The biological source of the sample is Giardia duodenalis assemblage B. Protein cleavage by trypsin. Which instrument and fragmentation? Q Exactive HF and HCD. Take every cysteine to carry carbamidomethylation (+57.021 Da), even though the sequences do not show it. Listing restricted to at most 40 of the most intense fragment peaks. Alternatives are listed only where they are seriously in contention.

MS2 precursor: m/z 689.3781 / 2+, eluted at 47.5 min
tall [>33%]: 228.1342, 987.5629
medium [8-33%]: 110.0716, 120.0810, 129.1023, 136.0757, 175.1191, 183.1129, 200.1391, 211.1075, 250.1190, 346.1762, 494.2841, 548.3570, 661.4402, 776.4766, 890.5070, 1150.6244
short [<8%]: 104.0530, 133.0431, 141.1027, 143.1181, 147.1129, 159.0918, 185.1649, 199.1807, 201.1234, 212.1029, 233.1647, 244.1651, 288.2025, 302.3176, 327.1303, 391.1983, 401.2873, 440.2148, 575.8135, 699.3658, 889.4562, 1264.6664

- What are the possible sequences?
  INYPNDIFLIR
Conf.: very high, 99%

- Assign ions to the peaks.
  imm(F) at 120.08, imm(Y) at 136.08, y1 at 175.12, a2 at 200.14, b2-NH3 at 211.11, int(PN) at 212.10, b2 at 228.13, y2 at 288.20, int(PND) at 327.13, b3 at 391.20, y3 at 401.29, int(PNDI) at 440.21, y8(2+) at 494.28, y4 at 548.36, y9(2+) at 575.81, y5 at 661.44, y7 at 890.51, y8 at 987.56, y9 at 1150.62, y10 at 1264.67

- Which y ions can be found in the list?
  y1, y2, y3, y4, y5, y7, y8, y9 and y10.